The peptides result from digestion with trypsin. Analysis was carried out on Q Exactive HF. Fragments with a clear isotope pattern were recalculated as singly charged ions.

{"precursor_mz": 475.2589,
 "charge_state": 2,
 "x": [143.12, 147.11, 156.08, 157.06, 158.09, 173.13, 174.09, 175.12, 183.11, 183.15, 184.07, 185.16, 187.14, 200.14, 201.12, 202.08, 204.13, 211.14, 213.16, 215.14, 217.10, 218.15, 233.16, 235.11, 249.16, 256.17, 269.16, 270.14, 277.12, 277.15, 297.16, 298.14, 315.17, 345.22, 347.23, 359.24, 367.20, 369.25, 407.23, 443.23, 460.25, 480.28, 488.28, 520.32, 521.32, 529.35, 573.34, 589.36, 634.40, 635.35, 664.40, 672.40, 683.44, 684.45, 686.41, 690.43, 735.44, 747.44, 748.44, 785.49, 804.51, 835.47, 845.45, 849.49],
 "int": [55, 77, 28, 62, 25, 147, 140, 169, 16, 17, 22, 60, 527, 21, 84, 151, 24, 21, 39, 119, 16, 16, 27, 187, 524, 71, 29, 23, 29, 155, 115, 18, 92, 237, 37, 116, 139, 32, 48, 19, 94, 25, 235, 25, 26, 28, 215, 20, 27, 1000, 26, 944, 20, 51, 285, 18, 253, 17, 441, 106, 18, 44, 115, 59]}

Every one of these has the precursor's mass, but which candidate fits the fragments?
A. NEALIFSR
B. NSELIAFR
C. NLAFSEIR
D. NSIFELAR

Answer: D, NSIFELAR. Ion matches (b and y): 2 for A, 4 for B, 2 for C and 8 for D.

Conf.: 99%
Fragment matches: y5 635.35; y6 748.44; y4 488.28; y1 175.12; b2 202.08; a2 174.09; y3 359.24; b3-18 297.16; b3 315.17; y7 835.47; y1-17 158.09; b2-18 184.07; b3-17 298.14